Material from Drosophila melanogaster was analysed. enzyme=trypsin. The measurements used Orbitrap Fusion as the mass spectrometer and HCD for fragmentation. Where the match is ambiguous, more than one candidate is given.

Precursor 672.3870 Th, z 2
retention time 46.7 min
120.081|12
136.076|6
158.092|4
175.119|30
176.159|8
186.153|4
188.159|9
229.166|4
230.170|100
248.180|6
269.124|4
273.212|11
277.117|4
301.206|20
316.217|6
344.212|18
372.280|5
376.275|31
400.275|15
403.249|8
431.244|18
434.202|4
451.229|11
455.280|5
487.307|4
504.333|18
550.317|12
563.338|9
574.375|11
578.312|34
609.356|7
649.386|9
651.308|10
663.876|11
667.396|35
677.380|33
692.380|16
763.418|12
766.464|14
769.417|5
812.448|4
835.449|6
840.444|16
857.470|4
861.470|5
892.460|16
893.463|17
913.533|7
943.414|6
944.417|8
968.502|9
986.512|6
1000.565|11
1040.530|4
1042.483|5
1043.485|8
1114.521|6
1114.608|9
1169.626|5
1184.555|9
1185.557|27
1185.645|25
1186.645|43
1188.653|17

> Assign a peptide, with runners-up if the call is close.
- [+229.1629]-NSFVYQK[+229.1629] - firm, 99%

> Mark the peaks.
376.275 -> y_1 | 504.333 -> y_2 | 667.396 -> y_3 | 766.464 -> y_4 | 913.533 -> y_5 | 1000.565 -> y_6 | 344.212 -> b_1 | 431.244 -> b_2 | 578.312 -> b_3 | 677.380 -> b_4 | 840.444 -> b_5 | 968.502 -> b_6 | 487.307 -> y_2-NH3 | 649.386 -> y_3-H2O | 316.217 -> a_1 | 403.249 -> a_2 | 550.317 -> a_3 | 812.448 -> a_5 | 663.876 -> precursor-NH3^2 | 120.081 -> imm F | 136.076 -> imm Y | 230.170 -> tag ion
Likely co-fragmented peptide: [+229.1629]-AVYEAEFER, 2+, precursor 671.84. Ions: 175.119 -> y_1 | 400.275 -> b_2 | 451.229 -> y_3 | 563.338 -> b_3 | 651.308 -> y_5 | 692.380 -> b_4 | 763.418 -> b_5 | 892.460 -> b_6 | 943.414 -> y_7 | 1042.483 -> y_8